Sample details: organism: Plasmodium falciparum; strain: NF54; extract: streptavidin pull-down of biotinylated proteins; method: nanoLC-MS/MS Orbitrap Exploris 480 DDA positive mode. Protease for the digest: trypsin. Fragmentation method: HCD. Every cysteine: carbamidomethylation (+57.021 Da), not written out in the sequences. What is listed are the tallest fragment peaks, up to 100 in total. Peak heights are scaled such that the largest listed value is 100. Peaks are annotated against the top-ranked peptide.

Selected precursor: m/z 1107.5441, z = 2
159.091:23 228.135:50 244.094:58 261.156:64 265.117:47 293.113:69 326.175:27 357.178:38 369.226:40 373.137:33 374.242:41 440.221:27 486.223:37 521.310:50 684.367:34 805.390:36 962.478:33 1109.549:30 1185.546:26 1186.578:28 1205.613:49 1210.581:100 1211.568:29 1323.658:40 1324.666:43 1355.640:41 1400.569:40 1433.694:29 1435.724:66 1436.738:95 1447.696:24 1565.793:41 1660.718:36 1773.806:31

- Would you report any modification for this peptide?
  Negative.

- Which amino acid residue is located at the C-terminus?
  It is lysine (K).

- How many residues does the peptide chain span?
  A total of 17 residues.

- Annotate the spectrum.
  228.135 = internal IN, 244.094 = internal NE, 261.156 = y2, 265.117 = a2, 293.113 = b2, 357.178 = internal INE, 373.137 = internal NEE, 374.242 = y3, 486.223 = internal INEE, 521.310 = y4, 684.367 = y5, 962.478 = y7, 1109.549 = y8, 1210.581 = y9, 1323.658 = y10, 1324.666 = y10 iso1, 1436.738 = y11, 1565.793 = y12

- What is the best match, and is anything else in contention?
  EYINEELITFDYYFINK (prob. 99%)

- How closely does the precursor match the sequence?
  Error in ppm: +7.6 (calculated m/z 1107.5357).